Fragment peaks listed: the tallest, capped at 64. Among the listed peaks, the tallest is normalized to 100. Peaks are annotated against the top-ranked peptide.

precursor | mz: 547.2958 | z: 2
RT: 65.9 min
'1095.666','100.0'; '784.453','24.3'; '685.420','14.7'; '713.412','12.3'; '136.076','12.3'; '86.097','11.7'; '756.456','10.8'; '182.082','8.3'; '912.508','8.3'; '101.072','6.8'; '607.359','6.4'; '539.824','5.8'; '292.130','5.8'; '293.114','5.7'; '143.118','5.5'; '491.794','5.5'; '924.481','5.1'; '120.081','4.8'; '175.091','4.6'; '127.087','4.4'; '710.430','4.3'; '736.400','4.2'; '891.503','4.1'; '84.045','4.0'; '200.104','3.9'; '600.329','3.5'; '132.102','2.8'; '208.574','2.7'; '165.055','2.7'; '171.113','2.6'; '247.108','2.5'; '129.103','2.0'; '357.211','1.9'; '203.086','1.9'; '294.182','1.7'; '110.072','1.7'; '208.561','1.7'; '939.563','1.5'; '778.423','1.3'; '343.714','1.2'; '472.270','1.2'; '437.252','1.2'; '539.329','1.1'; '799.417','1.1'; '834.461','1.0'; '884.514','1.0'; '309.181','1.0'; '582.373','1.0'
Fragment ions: 784.453 -> b7, 685.420 -> a6, 713.412 -> b6, 136.076 -> imm(Y), 86.097 -> imm(L/I), 756.456 -> a7, 182.082 -> y1, 912.508 -> b8, 101.072 -> imm(Q), 292.130 -> y2-18, 293.114 -> y2-17, 175.091 -> a2, 891.503 -> y7, 84.045 -> imm(Q-17), 600.329 -> b5, 357.211 -> b6(2+), 203.086 -> b2, 778.423 -> y6, 472.270 -> b4, 884.514 -> a8
Candidate: AMLRQLAQY (very strong)
PTMs: none
Elemental formula: C48H80N14O13S
Precursor error: +1.9 ppm
Backbone bonds with an ion: 7 of 8
Protein match: 26S proteasome non-ATPase regulatory subunit 2 (PSMD2, Q13200)
Position in protein: 743-751
Species: Homo sapiens

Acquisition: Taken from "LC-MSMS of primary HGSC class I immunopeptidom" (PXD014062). The specimen is from Homo sapiens. Recorded for this sample: material: ovarian tumor tissue; clinical group: high-grade serous ovarian carcinoma; extract: MHC class I immunoprecipitated peptides (W6/32). Peptides analyzed as is, no protease digest. Measurements were performed with Q Exactive HF as the instrument.